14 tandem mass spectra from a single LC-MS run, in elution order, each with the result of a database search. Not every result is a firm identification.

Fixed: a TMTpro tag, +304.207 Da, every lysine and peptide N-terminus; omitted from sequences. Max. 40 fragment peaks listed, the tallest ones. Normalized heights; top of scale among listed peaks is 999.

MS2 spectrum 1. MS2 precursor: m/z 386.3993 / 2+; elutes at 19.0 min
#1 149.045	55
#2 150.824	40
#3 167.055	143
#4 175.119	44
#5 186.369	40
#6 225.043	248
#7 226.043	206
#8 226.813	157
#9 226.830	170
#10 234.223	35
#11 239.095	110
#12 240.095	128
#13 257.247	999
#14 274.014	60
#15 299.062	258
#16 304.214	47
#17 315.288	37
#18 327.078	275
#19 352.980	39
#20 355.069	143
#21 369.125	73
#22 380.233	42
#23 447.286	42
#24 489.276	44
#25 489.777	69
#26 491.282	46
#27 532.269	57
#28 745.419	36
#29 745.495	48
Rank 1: none found

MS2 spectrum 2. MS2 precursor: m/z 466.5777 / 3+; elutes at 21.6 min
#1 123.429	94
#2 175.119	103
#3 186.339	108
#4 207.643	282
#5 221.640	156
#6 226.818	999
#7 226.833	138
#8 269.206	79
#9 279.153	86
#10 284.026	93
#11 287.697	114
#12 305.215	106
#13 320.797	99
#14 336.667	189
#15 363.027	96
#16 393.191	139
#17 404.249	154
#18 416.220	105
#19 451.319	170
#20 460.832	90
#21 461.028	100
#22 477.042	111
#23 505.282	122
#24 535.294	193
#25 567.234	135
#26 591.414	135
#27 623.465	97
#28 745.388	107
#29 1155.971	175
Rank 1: unassigned

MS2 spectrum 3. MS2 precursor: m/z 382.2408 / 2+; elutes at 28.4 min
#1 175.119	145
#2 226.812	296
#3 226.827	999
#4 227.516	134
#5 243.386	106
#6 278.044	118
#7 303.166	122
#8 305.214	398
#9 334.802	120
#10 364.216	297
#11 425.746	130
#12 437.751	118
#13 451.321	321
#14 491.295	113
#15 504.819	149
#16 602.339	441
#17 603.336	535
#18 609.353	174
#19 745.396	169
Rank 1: no reliable match

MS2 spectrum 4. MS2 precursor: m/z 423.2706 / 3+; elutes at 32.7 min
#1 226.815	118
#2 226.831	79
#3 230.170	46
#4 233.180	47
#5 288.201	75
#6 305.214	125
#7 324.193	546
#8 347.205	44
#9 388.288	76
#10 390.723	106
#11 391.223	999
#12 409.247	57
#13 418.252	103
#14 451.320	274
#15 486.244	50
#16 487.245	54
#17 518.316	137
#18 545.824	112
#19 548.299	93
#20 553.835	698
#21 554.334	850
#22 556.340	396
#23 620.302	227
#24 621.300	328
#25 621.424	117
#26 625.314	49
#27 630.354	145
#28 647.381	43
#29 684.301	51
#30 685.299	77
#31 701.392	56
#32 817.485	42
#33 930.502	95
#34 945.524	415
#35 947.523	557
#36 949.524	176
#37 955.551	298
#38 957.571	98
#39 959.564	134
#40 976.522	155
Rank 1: not identified

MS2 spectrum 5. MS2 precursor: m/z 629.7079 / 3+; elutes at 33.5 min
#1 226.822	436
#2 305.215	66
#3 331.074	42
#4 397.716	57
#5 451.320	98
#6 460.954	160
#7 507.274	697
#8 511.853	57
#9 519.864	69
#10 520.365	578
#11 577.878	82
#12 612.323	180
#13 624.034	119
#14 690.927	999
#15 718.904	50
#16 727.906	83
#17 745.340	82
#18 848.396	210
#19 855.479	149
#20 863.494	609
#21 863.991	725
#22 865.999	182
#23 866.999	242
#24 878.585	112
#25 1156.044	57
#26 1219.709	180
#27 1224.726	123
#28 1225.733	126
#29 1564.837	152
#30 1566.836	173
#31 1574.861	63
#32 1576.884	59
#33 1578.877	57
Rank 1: SDPEDKRK 75%
Peak annotations:
#1 226.822	436 (n/a)
#2 305.215	66 (cleaved tag)
#3 331.074	42 (n/a)
#4 397.716	57 (n/a)
#5 451.320	98 (y1)
#6 460.954	160 (y6+++)
#7 507.274	697 (b2)
#8 511.853	57 (y3-NH3++)
#9 519.864	69 (n/a)
#10 520.365	578 (y3++)
#11 577.878	82 (y4++)
#12 612.323	180 (n/a)
#13 624.034	119 (precursor-NH3+++)
#14 690.927	999 (y6++)
#15 718.904	50 (b7++)
#16 727.906	83 (n/a)
#17 745.340	82 (n/a)
#18 848.396	210 (b5)
#19 855.479	149 (n/a)
#20 863.494	609 (n/a)
#21 863.991	725 (n/a)
#22 865.999	182 (n/a)
#23 866.999	242 (n/a)
#24 878.585	112 (n/a)
#25 1156.044	57 (n/a)
#26 1219.709	180 (n/a)
#27 1224.726	123 (n/a)
#28 1225.733	126 (n/a)
#29 1564.837	152 (n/a)
#30 1566.836	173 (n/a)
#31 1574.861	63 (n/a)
#32 1576.884	59 (n/a)
#33 1578.877	57 (n/a)

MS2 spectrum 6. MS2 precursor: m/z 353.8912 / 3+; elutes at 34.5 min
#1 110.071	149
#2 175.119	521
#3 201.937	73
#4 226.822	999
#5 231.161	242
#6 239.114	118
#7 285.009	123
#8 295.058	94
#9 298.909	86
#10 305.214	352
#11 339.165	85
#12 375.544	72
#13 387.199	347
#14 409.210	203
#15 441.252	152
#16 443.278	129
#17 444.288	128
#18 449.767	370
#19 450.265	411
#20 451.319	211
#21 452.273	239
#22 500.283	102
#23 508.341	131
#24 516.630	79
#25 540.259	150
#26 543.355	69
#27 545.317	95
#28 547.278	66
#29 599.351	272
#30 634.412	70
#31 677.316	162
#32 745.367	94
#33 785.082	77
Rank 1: unidentified

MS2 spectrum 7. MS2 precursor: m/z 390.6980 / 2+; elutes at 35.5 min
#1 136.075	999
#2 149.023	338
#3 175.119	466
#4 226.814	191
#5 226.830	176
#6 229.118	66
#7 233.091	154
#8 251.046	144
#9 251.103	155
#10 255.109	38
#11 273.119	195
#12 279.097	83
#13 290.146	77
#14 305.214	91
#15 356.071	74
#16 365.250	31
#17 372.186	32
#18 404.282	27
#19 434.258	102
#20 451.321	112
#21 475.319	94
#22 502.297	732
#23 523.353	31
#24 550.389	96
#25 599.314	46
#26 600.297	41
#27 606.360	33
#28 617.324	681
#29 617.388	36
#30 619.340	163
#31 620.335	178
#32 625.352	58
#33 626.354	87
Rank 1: no reliable match

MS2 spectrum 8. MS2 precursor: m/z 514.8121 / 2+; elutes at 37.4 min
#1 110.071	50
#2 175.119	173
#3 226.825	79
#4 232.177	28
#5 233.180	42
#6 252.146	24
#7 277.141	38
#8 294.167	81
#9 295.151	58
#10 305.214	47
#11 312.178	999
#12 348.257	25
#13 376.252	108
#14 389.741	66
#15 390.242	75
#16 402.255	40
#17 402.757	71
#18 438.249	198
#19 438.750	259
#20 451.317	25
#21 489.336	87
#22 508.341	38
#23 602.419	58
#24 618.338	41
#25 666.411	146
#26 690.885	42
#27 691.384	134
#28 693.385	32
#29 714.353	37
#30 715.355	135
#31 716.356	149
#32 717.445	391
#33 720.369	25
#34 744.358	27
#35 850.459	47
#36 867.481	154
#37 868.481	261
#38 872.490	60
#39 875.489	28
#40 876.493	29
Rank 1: not identified

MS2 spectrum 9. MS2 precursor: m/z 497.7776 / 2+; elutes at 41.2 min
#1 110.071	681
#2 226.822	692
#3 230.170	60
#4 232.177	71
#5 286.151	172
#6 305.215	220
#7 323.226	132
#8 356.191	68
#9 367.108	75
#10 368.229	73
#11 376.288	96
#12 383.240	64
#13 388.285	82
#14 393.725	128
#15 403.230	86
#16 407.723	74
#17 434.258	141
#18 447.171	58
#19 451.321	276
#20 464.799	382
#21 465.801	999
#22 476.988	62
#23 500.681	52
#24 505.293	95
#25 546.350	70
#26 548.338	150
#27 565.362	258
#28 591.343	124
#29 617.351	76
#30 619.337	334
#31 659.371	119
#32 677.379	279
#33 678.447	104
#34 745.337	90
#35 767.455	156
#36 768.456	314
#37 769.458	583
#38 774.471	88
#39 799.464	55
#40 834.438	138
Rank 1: unidentified

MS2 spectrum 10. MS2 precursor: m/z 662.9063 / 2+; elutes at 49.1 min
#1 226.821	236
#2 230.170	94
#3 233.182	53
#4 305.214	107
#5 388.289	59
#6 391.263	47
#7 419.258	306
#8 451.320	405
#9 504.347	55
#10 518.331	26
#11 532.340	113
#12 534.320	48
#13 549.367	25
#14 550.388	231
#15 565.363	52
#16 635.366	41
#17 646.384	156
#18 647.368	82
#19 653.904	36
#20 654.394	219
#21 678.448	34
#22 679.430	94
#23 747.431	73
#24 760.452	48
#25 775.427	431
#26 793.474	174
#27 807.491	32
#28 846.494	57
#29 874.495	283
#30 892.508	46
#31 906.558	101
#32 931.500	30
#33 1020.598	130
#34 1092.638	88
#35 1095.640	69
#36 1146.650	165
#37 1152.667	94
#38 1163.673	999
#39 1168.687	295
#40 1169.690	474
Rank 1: GGVEINK 80%
Peak annotations:
#1 226.821	236 (n/a)
#2 230.170	94 (n/a)
#3 233.182	53 (n/a)
#4 305.214	107 (cleaved tag)
#5 388.289	59 (n/a)
#6 391.263	47 (a2)
#7 419.258	306 (b2)
#8 451.320	405 (y1)
#9 504.347	55 (n/a)
#10 518.331	26 (b3)
#11 532.340	113 (n/a)
#12 534.320	48 (n/a)
#13 549.367	25 (n/a)
#14 550.388	231 (n/a)
#15 565.363	52 (y2)
#16 635.366	41 (n/a)
#17 646.384	156 (n/a)
#18 647.368	82 (b4)
#19 653.904	36 (precursor-H2O++)
#20 654.394	219 (precursor-NH3++)
#21 678.448	34 (y3)
#22 679.430	94 (n/a)
#23 747.431	73 (n/a)
#24 760.452	48 (b5)
#25 775.427	431 (n/a)
#26 793.474	174 (n/a)
#27 807.491	32 (y4)
#28 846.494	57 (n/a)
#29 874.495	283 (b6)
#30 892.508	46 (n/a)
#31 906.558	101 (y5)
#32 931.500	30 (n/a)
#33 1020.598	130 (n/a)
#34 1092.638	88 (n/a)
#35 1095.640	69 (n/a)
#36 1146.650	165 (n/a)
#37 1152.667	94 (n/a)
#38 1163.673	999 (n/a)
#39 1168.687	295 (n/a)
#40 1169.690	474 (n/a)

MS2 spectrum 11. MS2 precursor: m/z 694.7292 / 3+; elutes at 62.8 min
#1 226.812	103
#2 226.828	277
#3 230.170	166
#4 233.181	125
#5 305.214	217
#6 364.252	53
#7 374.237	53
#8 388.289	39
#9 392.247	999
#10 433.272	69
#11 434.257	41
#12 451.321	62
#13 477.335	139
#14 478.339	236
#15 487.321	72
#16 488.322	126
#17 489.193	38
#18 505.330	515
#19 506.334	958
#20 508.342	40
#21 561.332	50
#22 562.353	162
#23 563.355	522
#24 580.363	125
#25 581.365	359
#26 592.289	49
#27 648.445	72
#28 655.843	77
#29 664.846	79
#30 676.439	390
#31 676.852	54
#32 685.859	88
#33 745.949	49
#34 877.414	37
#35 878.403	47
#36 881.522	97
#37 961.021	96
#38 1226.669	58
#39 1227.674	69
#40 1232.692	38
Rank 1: no confident match

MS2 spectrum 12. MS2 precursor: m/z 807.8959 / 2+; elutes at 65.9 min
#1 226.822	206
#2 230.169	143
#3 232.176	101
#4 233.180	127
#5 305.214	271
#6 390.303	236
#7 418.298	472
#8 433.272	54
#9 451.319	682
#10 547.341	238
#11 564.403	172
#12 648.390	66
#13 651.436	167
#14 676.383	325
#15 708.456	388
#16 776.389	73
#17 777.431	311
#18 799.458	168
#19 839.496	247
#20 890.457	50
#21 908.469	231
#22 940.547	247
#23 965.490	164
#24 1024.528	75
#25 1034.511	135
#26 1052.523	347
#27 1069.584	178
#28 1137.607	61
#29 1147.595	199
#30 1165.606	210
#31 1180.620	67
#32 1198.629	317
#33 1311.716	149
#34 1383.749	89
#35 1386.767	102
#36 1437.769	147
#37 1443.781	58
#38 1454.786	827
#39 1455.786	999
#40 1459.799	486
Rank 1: not identified

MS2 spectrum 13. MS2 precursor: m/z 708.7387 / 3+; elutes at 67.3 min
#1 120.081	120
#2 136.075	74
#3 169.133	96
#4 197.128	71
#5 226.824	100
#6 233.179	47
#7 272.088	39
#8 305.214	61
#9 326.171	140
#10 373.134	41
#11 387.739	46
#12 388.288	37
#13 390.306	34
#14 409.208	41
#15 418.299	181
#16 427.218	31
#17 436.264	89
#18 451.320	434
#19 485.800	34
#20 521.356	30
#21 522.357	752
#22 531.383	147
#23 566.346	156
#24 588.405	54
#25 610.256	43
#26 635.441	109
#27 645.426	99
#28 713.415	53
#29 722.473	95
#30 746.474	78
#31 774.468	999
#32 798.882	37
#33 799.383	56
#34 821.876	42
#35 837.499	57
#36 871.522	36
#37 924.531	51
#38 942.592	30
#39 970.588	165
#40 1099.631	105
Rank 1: unassigned

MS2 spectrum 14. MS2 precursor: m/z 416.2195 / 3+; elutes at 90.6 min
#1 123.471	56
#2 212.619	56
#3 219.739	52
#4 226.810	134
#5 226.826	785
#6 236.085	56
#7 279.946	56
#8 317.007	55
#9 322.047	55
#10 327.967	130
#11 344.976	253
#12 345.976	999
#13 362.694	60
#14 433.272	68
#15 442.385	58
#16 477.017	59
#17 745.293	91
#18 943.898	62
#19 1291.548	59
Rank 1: unknown

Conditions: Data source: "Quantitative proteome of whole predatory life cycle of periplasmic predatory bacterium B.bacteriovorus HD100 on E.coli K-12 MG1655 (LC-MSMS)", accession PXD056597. The sample was taken from Bdellovibrio bacteriovorus HD100. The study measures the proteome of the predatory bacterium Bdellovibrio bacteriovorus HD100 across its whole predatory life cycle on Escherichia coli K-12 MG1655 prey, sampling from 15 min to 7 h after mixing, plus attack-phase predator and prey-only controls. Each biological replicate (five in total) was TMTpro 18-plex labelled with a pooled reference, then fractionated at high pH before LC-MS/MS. Recorded for this sample: strain: HD100 and K-12 MG1655; material: cell pellet; genotype: wild type; medium: Ca/HEPES buffer. The peptides result from digestion with trypsin. Measurements were performed with Orbitrap Fusion Lumos as the instrument.